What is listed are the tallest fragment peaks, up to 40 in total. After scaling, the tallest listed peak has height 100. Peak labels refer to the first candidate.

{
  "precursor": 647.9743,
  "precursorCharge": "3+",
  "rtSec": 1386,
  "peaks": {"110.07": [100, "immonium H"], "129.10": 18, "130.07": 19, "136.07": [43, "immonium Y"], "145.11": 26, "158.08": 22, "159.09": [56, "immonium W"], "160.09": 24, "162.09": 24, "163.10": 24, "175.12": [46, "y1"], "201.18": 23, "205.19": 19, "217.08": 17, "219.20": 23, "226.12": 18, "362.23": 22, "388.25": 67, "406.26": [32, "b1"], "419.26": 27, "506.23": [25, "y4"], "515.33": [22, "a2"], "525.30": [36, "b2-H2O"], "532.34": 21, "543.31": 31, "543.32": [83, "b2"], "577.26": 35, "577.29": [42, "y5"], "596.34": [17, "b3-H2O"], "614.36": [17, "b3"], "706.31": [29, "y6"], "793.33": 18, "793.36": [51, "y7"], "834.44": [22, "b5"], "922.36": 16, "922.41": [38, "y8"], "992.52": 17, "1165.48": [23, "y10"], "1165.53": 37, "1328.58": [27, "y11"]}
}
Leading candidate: [iTRAQ8plex]-THAYGWESEAAMER
Certainty: 99%
Modified residues: an iTRAQ 8-plex tag on the N-terminus
Theoretical neutral mass: 1940.8994 Da
Explained intensity: 56%
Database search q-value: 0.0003
Protein match: cysteine desulfurase (NFS1, A0ABI7ZVE7)

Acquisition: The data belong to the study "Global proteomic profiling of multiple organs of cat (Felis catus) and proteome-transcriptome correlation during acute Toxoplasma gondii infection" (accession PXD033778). Sample species: Felis catus. Sample conditions: time: 7 days post-infection. For digestion, trypsin was used. The mass spectrometer was TripleTOF 5600.